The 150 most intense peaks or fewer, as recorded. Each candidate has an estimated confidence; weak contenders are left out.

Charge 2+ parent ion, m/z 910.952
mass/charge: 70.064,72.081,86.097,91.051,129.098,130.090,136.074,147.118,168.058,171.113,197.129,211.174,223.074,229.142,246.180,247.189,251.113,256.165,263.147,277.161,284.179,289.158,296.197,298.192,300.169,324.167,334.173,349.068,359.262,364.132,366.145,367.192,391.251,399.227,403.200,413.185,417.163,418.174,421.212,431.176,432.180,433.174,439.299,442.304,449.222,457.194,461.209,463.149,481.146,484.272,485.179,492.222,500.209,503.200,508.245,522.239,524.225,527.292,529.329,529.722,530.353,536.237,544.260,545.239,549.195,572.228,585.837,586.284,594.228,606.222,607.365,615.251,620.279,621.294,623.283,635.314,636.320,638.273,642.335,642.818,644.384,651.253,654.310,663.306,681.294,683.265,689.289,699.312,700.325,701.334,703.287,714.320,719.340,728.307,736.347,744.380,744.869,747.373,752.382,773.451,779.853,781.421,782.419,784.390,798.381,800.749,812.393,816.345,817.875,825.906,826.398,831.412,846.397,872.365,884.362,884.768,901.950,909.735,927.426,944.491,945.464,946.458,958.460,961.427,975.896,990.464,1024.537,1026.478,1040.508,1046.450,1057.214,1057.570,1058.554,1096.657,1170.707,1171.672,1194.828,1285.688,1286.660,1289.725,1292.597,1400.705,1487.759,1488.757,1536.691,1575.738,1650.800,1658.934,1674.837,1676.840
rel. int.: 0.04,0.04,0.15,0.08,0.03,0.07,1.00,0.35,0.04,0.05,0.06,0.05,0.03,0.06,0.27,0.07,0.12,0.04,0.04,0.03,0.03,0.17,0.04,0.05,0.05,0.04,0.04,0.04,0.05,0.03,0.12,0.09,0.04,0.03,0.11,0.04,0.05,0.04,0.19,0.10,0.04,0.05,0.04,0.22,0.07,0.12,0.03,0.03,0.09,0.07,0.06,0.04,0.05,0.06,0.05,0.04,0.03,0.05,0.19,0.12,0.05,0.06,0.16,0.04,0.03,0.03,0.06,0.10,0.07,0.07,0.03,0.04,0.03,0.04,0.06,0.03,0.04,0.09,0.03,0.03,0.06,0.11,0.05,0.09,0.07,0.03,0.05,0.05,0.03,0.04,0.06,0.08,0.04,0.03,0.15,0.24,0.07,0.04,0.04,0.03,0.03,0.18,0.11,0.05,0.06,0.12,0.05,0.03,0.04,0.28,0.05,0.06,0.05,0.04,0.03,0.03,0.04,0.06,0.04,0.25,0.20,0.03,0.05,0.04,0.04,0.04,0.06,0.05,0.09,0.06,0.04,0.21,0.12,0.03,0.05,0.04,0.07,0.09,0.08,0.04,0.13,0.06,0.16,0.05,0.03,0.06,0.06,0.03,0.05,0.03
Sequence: GLYSDDIIYHDSPVVK
Conf.: 0.99
Other contenders: none in contention
Modifications: none
Theoretical neutral mass: 1819.8992 Da
Share of listed intensity explained: 48%
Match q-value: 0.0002
Protein: Cytochrome b-c1 complex subunit 7 (102655970, A0A7M7GZW5)
Position in protein: 46-61
Measured neutral mass: 1819.889 Da
Specificity: one end was not made by the enzyme
Peak assignments: y1 at 147.118 | y2 at 246.180 | y4 at 442.304 | y5 at 529.329 | y6 at 644.384 | y7 at 781.421 | y8 at 944.491 | y9 at 1057.570 | y10 2+ at 585.837 | y11 at 1285.688 | y12 at 1400.705 | y13 at 1487.759 | y13 2+ at 744.380 | y14 at 1650.800 | y14 2+ at 825.906 | b2 at 171.113 | b3 at 334.173 | b4 at 421.212 | b5 at 536.237 | b6 at 651.253 | b9 at 1040.508 | b11 at 1292.597 | b14 at 1575.738 | b15 at 1674.837 | y1-NH3 at 130.090 | b4-H2O at 403.200 | b12-H2O 2+ at 681.294 | a5 at 508.245 | prec-H2O 2+ at 901.950 | internal-PV at 197.129 | internal-LY at 277.161 | internal-PVV at 296.197 | internal-SDDI at 431.176 | internal-IIYH at 527.292 | immonium P at 70.064 | immonium V at 72.081 | immonium L/I at 86.097 | immonium Y at 136.074 | internal-SDDI isotope at 432.180 | y7 isotope at 782.419 | y14 2+ isotope at 826.398 | y13 isotope at 1488.757

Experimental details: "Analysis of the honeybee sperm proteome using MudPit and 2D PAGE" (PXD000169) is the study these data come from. Species of origin: Apis mellifera. Recorded for this sample: material: sperm; time: adult male, 2-3 weeks after emergence; method: MudPIT, strong cation exchange then C18, Agilent QTOF. Proteins were subjected to digestion with trypsin.